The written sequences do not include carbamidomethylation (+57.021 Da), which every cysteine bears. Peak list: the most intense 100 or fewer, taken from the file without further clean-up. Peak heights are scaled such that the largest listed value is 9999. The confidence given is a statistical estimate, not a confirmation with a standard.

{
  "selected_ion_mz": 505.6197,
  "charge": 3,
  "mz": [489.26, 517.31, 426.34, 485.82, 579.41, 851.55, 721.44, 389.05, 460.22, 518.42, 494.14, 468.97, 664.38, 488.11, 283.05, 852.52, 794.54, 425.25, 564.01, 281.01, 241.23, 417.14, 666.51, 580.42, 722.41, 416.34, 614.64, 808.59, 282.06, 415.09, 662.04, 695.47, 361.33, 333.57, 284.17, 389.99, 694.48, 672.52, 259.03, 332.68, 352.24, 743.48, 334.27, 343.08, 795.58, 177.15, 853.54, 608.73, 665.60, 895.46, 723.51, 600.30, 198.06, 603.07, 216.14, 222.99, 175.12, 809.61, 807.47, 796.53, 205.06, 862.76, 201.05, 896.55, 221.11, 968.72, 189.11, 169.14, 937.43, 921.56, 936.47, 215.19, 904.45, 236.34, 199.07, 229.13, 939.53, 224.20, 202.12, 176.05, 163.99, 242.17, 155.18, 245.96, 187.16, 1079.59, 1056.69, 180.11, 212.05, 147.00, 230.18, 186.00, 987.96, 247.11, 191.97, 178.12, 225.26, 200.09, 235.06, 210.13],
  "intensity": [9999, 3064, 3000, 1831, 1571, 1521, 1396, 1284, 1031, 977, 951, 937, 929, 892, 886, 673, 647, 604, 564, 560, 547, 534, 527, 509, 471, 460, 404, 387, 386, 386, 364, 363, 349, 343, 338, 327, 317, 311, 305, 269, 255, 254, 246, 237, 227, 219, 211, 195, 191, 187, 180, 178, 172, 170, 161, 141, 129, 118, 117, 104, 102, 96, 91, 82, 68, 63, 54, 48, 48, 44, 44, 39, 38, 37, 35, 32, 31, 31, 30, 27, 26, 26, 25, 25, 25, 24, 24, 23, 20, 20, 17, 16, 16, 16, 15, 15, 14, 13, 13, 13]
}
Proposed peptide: [Formyl]-VRPVVSQGFGATIR
Confidence in the match: fairly high, 85%
Elemental formula: C67H111N21O19
Theoretical neutral mass: 1513.8365 Da
Error: +0.5 ppm
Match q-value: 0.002
Stretches of unproven order: R2-V5, T12-R14
Annotated peaks: y6(2+) at 332.68, y7-H2O(2+) at 352.24, y7(2+) at 361.33, y8-H2O(2+) at 416.34, y8(2+) at 425.25, b8(2+) at 426.34, y4 at 460.22, y9(2+) at 468.97, y5 at 517.31, b11(2+) at 564.01, b5 at 579.41, b5+i at 580.42, b13-H2O(2+) at 662.04, y6 at 664.38, b6 at 666.51, y13(2+) at 694.48, y7 at 721.44, y7+i at 722.41, b7 at 794.54, b7+i at 795.58, b8 at 851.55, b8+i at 852.52

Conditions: Source species: Populus tremula x Populus alba. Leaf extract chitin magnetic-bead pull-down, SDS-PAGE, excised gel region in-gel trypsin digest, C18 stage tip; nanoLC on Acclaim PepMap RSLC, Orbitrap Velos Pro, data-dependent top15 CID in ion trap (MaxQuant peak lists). Peptides were generated by digestion with trypsin. Spectra from LTQ Orbitrap Velos. Fragments were measured at unit resolution, so match them within 0.5 m/z.